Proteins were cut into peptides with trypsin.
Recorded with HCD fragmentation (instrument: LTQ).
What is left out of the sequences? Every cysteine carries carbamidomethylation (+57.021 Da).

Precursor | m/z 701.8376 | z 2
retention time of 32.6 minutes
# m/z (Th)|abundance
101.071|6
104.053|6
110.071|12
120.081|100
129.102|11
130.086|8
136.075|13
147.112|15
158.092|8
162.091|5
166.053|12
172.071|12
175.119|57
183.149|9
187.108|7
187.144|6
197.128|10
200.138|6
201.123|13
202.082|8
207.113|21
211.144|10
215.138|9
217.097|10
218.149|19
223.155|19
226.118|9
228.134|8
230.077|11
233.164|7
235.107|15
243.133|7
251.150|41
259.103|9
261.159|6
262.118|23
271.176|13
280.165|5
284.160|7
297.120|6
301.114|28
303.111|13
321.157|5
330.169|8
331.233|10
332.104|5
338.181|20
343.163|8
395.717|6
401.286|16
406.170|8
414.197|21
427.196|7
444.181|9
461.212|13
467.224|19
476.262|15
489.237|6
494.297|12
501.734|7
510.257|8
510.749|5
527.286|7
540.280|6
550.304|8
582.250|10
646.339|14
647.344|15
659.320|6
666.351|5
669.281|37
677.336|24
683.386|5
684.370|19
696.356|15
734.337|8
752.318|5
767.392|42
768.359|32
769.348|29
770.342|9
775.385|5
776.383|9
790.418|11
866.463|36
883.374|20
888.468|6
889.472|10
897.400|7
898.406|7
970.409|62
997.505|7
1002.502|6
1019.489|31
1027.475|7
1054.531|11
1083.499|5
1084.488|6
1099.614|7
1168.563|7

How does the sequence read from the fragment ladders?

Taking the precursor at m/z 701.8376 with its charge of 2+, we get a neutral mass of 1401.661 Da.

y series (read from the C-terminus; start 19.018, water plus a proton):
y1 147.112: +128.094 = K
y2 218.149: +71.037 = A
y3 331.233: +113.084 = L/I
y4 494.297: +163.064 = Y
y6 696.356: +202.059 = a gap that may be A + M, or D + S (this step gives no order)
y7 767.392: +71.036 = A
y8 866.463: +99.071 = V
y9 997.505: +131.042 = M
y10 1054.531: +57.026 = G
y11 1168.563: +114.032 = N
The last y ion falls 234.10 short of MH+, which corresponds to a gap that may be A + Y, or F + S, or H + P (this step gives no order)

We read the b series from the N-terminus, starting from a proton (1.007):
b2 235.107: +234.100 = a gap that may be A + Y, or F + S, or H + P (this step gives no order)
b4 406.170: +171.063 = a gap that may be G + N (this step gives no order)

So far the sequence reads {234.100}NGMVA{202.059}YLAK, with masses in place of the unread parts. L stands for leucine or isoleucine, which have the same mass.

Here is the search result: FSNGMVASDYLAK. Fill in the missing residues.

FS weighs 234.100, for the gap of 234.100.
SD weighs 202.059, for the gap of 202.059.
The peptide's calculated mass is 1401.660 Da.

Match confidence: 99%
Fragment ions:
- 104.053: immonium M
- 120.081: immonium F
- 129.102: y1-H2O
- 130.086: y1-NH3
- 136.075: immonium Y
- 147.112: y1
- 200.138: y2-H2O
- 201.123: y2-NH3
- 207.113: a2
- 217.097: b2-H2O
- 218.149: y2
- 235.107: b2
- 259.103: int(SNG)
- 303.111: int(NGM)
- 321.157: a3
- 331.233: y3
- 406.170: b4
- 494.297: y4
- 696.356: y6
- 767.392: y7
- 866.463: y8
- 997.505: y9
- 1054.531: y10
- 1168.563: y11
Probable co-eluting peptide: HLPQSNLNDISDVSDEYR/3 at m/z 701.33, with y1 175.119, b2 251.150, y2 338.181, y3 467.224, b4 476.262, y4 582.250, y5 669.281, b6 677.336, b7 790.418, y7 883.374, y8 970.409, b9 1019.489, y9 1083.499